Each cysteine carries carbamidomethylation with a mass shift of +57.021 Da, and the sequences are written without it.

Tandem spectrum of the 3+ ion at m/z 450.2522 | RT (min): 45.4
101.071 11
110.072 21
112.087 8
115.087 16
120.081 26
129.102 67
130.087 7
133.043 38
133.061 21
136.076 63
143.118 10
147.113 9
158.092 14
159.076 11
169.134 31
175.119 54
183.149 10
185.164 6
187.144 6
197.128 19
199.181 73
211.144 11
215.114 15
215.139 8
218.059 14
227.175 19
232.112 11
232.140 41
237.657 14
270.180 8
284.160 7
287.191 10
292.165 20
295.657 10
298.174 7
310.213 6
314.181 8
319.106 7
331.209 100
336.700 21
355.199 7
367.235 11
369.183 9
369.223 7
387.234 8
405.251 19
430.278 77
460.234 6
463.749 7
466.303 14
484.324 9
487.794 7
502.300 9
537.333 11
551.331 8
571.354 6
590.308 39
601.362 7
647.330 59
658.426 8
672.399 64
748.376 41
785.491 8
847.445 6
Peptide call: YKLPVTGCVVGR 98%
Modifications: only the fixed ones
Formula: C60H101N17O16S
Error: +1.1 ppm
Intensity explained: 58%
Bonds covered: 10 of 11
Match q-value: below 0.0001
Source protein: FHA domain protein (MXAN_3203, Q1D7G9)
Location: 191-202
Peak assignments: 112.087 imm(R-NH3); 133.043 imm(C(cam)); 136.076 imm(Y); 158.092 y1-NH3; 159.076 internal TG; 169.134 internal PV-CO; 175.119 y1; 183.149 internal LP-CO; 197.128 internal PV; 211.144 internal LP; 215.114 y2-NH3; 218.059 internal GC; 232.140 y2; 292.165 b2; 295.657 y5^2+; 298.174 internal PVT; 310.213 internal LPV; 314.181 y3-NH3; 319.106 internal TGC; 331.209 y3; 355.199 internal PVTG; 405.251 b3; 430.278 y4; 460.234 b8^2+; 463.749 y9-H2O^2+; 502.300 b4; 590.308 y5; 647.330 y6; 748.376 y7; 847.445 y8
Apparently also in the isolation window: ILTSPLVR (2+, m/z 449.79): 227.175 b2; 484.324 y4; 571.354 y5; 672.399 y6; 785.491 y7

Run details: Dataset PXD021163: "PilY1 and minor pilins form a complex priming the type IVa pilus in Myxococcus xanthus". Organism: Myxococcus xanthus DK 1622. Sample conditions: strain: DK1622 derivative. Protease used: trypsin. The experiment used Q Exactive as its mass spectrometer.